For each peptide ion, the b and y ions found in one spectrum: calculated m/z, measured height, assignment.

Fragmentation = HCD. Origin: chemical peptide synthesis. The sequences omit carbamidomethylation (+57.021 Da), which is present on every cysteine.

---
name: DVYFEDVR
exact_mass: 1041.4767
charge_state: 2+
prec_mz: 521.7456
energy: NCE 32
peakList:
  828.389: 999  # y6
  274.187: 951  # y2
  665.325: 777  # y5
  518.257: 428  # y4
  215.103: 365  # b2
  389.214: 127  # y3
  175.119: 111  # y1
  378.166: 63  # b3
  414.698: 48  # y6^2

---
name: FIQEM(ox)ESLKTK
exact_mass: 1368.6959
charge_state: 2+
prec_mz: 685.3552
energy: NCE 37
peakList:
  248.160: 999  # y2
  376.255: 789  # y3
  261.160: 569  # b2
  576.372: 559  # y5
  147.113: 470  # y1
  981.492: 390  # y8
  705.414: 330  # y6
  1109.551: 300  # y9
  389.218: 290  # b3
  489.340: 290  # y4
  852.450: 280  # y7
  518.261: 100  # b4

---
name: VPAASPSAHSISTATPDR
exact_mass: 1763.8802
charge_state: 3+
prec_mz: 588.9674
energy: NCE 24
peakList:
  784.887: 999  # y16^2
  747.363: 400  # y7
  749.368: 400  # y15^2
  670.334: 371  # y13^2
  833.413: 371  # y17^2
  713.850: 314  # y14^2
  197.128: 257  # b2
  453.227: 200  # b10^2
  409.711: 114  # b9^2
  488.246: 114  # y4
  509.769: 114  # b11^2
  553.285: 114  # b12^2
  559.283: 114  # y5
  660.331: 114  # y6
  860.447: 114  # y8
  947.479: 114  # y9
  175.119: 86  # y1
  268.166: 86  # b3
  387.199: 86  # y3
  339.203: 57  # b4
  426.235: 57  # b5
  603.809: 29  # b13^2

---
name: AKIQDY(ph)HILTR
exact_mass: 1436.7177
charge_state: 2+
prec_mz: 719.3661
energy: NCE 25
peakList:
  619.800: 999  # y9^2
  882.423: 360  # y6
  556.309: 300  # b5
  997.450: 290  # y7
  200.139: 230  # b2
  389.251: 210  # y3
  313.223: 200  # b3
  1238.593: 190  # y9
  1125.509: 180  # y8
  1049.482: 140  # b8
  563.258: 120  # y8^2
  276.167: 110  # y2
  639.394: 110  # y5
  683.848: 110  # y10^2
  1162.566: 100  # b9
  175.119: 90  # y1
  502.335: 80  # y4
  441.282: 70  # b4
  936.398: 60  # b7
  1263.613: 50  # b10
  799.339: 30  # b6

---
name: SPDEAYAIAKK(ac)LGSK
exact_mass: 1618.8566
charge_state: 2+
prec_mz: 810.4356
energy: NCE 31
peakList:
  957.609: 999  # y9
  773.488: 979  # y7
  1120.672: 979  # y10
  886.572: 789  # y8
  500.199: 659  # b5
  1191.710: 490  # y11
  429.162: 480  # b4
  147.113: 450  # y1
  300.119: 390  # b3
  574.356: 360  # y5
  766.920: 350  # y14^2
  702.451: 330  # y6
  734.299: 320  # b7
  291.166: 290  # y3
  663.262: 210  # b6
  718.393: 210  # y13^2
  185.092: 200  # b2
  404.250: 200  # y4
  660.880: 200  # y12^2
  847.383: 180  # b8
  1320.752: 160  # y12
  1435.779: 160  # y13
  596.358: 150  # y11^2
  234.145: 140  # y2
  1216.621: 140  # b11
  1329.705: 140  # b12
  1473.758: 140  # b14
  560.840: 50  # y10^2
  918.420: 40  # b9
  479.308: 30  # y9^2

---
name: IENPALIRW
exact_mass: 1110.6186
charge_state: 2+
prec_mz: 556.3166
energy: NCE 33
peakList:
  755.456: 999  # y6
  869.499: 659  # y7
  243.134: 460  # b2
  378.232: 270  # y6^2
  998.542: 220  # y8
  587.366: 170  # y4
  658.404: 150  # y5
  474.282: 130  # y3
  357.177: 120  # b3
  361.198: 80  # y2
  435.253: 40  # y7^2
  205.097: 10  # y1
  525.267: 10  # b5

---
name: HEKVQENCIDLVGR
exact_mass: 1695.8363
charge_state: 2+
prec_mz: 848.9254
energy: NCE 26
peakList:
  715.875: 999  # y12^2
  267.109: 939  # b2
  1203.579: 749  # y10
  780.396: 629  # y13^2
  1302.647: 509  # y11
  444.293: 490  # y4
  1430.742: 440  # y12
  395.204: 310  # b3
  494.272: 310  # b4
  946.477: 290  # y8
  1253.558: 280  # b10
  1075.520: 270  # y9
  232.140: 250  # y2
  751.373: 180  # b6
  622.331: 80  # b5
  175.119: 70  # y1
  559.320: 70  # y5
  1465.710: 70  # b12
  331.209: 60  # y3
  832.435: 60  # y7

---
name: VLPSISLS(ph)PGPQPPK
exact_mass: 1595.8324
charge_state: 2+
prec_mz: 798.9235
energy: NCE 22
peakList:
  692.847: 999  # y13^2
  341.218: 100  # y3
  720.404: 80  # y7
  1087.518: 80  # y10
  749.389: 50  # y14^2
  1384.687: 50  # y13
  213.160: 40  # b2
  887.402: 40  # y8
  1256.629: 40  # b12
  710.445: 20  # b7
  1000.486: 20  # y9
  397.245: 10  # b4
  510.329: 10  # b5
  597.361: 10  # b6
  1200.602: 10  # y11

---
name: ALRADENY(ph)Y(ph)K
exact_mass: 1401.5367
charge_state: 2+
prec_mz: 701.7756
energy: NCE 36
peakList:
  390.142: 999  # y2
  770.379: 879  # b7
  527.294: 729  # b5
  147.113: 559  # y1
  1013.409: 549  # b8
  341.230: 390  # b3
  656.336: 320  # b6
  633.172: 250  # y3
  1062.322: 110  # y7
  185.128: 100  # b2
  412.267: 90  # b4
  507.208: 80  # b8^2
  609.715: 80  # y8^2
  1256.438: 80  # b9

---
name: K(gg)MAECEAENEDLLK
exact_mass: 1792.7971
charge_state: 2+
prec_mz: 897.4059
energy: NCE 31
peakList:
  1420.626: 999  # y12
  445.223: 629  # b3
  374.186: 609  # b2
  1220.546: 599  # y10
  1349.589: 450  # y11
  931.473: 400  # y8
  731.393: 390  # y6
  260.197: 340  # y2
  147.113: 310  # y1
  574.265: 300  # b4
  1060.516: 300  # y9
  860.436: 280  # y7
  373.281: 270  # y3
  488.308: 230  # y4
  1551.667: 190  # y13
  934.376: 160  # b7
  1063.418: 150  # b8
  734.296: 140  # b5
  617.350: 130  # y5
  711.269: 110  # b11^2
  863.339: 90  # b6
  1534.615: 90  # b12

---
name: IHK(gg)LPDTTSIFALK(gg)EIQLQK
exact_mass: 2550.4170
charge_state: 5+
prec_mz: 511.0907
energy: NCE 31
peakList:
  557.335: 999  # y8^2
  758.441: 759  # y6
  500.793: 719  # y7^2
  147.113: 609  # y1
  516.314: 609  # y4
  1000.579: 579  # y7
  554.293: 569  # b9^2
  510.777: 529  # b8^2
  251.150: 519  # b2
  388.255: 509  # y3
  666.388: 490  # y10^2
  629.398: 460  # y5
  592.854: 430  # y9^2
  606.372: 350  # b4
  275.171: 320  # y2
  493.288: 240  # b3
  460.253: 180  # b7^2
  818.452: 170  # b6
  610.835: 150  # b10^2
  684.370: 140  # b11^2
  1113.663: 130  # y8
  919.500: 120  # b7
  1107.579: 120  # b9

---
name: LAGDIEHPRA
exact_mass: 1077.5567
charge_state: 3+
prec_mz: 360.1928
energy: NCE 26
peakList:
  447.725: 999  # y8^2
  483.244: 999  # y9^2
  343.209: 939  # y3
  480.268: 869  # y4
  609.310: 869  # y5
  361.701: 340  # y6^2
  419.214: 240  # y7^2
  722.394: 200  # y6
  240.638: 170  # y4^2
  185.128: 150  # b2
  305.159: 90  # y5^2
  837.421: 90  # y7
  357.177: 70  # b4
  894.443: 60  # y8
  246.156: 50  # y2
  172.108: 20  # y3^2
  242.150: 20  # b3